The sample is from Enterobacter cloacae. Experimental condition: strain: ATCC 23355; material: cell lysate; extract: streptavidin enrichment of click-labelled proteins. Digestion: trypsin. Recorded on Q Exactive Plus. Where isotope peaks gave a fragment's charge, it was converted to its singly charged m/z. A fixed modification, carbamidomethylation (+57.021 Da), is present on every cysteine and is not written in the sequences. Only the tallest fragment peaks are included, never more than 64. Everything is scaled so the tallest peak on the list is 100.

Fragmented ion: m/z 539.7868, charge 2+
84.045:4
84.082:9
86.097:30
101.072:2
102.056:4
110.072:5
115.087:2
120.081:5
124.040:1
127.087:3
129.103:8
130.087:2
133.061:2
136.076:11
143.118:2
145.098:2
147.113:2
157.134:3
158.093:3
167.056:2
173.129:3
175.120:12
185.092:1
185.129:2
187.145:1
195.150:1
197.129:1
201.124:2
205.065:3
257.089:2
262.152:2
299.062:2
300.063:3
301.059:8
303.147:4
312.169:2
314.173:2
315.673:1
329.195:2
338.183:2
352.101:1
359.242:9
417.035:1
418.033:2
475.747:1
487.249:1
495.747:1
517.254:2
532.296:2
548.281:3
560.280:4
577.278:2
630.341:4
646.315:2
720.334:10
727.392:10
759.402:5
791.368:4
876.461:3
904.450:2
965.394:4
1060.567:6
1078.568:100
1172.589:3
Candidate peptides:
1) YRLDGDALR, near certain, 99%
Modifications: none
Chemical formula: C46H75N15O15
Theoretical neutral mass: 1077.5567 Da
Mass error: +2.2 ppm
Explained intensity: 58%
Bond coverage: 6 of 8
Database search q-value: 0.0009
Taxon: Enterobacter cloacae
Neutral mass: 1077.559 Da
Fragment ions:
86.10	imm. L/I
136.08	imm. Y
158.09	y1-NH3+
175.12	y1+
303.15	b2-NH3+
359.24	y3+
548.28	b4+
646.32	y6+
720.33	b6+
759.40	y7+
791.37	b7+
876.46	a8+
904.45	b8+
1078.57	precursor+